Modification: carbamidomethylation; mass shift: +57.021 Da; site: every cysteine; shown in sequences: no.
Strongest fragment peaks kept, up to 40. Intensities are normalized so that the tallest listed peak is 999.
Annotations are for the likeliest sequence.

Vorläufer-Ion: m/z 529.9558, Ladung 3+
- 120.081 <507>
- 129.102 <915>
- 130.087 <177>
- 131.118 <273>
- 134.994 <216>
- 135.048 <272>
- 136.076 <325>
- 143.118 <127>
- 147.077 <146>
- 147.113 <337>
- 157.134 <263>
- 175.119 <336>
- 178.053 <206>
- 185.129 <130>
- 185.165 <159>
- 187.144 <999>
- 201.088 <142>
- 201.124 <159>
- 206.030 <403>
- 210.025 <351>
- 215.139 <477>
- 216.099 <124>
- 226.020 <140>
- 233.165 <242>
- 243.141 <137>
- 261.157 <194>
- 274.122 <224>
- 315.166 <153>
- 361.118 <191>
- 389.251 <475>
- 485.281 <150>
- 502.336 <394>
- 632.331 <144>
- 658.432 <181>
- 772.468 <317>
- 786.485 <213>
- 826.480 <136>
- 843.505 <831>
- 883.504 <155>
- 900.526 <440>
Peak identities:
147.113 y1 +K
389.251 y4 +GGK
502.336 y5 +I
786.485 y8 +GNI
900.526 y9 +N
274.122 b2 +LC
129.102 y1-H2O
130.087 y1-NH3
883.504 y9-NH3
361.118 internal-CAE
Peptide matches:
1. LCAETLNGNIIGGKK: probable, 90%
Formula: C67H118N20O22S; Share of listed intensity explained: 30%; Bonds covered: 6 of 14; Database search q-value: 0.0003; From protein: Pre-rRNA-processing protein ESF2 (ESF2, P53743); Residues: 182-196; Species: Saccharomyces cerevisiae; Measured neutral mass: 1586.846 Da

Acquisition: Species in the dataset: Chlamydomonas reinhardtii and Saccharomyces cerevisiae. Sample details: material: cell lysate; medium: full medium with 2% glucose; extract: GFP-Trap co-immunoprecipitation, on-bead tryptic digest. The proteins had been digested by trypsin. The data come from Q Exactive HF. Fragment m/z values are singly charged equivalents where a charge could be assigned, and as recorded otherwise.